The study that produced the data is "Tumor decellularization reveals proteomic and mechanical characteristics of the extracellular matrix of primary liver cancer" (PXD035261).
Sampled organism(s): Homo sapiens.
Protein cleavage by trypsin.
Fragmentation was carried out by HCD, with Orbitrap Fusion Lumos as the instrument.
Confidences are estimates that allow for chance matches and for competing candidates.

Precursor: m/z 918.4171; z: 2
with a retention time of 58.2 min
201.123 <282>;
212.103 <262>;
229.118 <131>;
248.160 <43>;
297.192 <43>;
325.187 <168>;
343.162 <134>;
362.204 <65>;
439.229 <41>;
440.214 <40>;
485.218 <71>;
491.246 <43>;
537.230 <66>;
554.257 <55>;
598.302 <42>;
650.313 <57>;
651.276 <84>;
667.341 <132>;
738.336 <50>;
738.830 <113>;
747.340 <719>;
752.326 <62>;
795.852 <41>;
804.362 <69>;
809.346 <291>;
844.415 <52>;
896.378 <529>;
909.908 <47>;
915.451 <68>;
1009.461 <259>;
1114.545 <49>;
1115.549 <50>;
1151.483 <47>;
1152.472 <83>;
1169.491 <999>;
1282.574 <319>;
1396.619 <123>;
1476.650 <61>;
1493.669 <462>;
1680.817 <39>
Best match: DLNPNIC[Carbamidomethyl]LSGTC[Carbamidomethyl]ENTK (0.99)
Modifications: carbamidomethylation on C7 and carbamidomethylation on C12 | Elemental formula: C73H122N22O29S2 | Error: +0.4 ppm | Observed mass: 1834.820 Da | Order not shown by the fragments: D1-L2, T15-K16
Ions assigned: 1169.491 [y10], 747.340 [y13(2+)], 896.378 [y8], 1493.669 [y13], 1282.574 [y11], 809.346 [y7], 201.123 [a2], 212.103 [int NP], 1009.461 [y9], 325.187 [int LNP], 343.162 [b3], 667.341 [b6], 229.118 [b2], 1396.619 [y12], 738.830 [y13-17(2+)], 651.276 [y5], 1152.472 [y10-17], 485.218 [int PNIC[Carbamidomethyl]], 804.362 [y14(2+)], 537.230 [b5-17], 362.204 [y3], 752.326 [y6], 1476.650 [y13-17], 650.313 [b6-17], 554.257 [b5], 738.336 [y13-18(2+)], 1151.483 [y10-18], 909.908 [prec-17(2+)], 248.160 [y2], 491.246 [y4], 598.302 [int PNIC[Carbamidomethyl]L], 439.229 [int LNPN], 795.852 [y14-17(2+)], 440.214 [b4]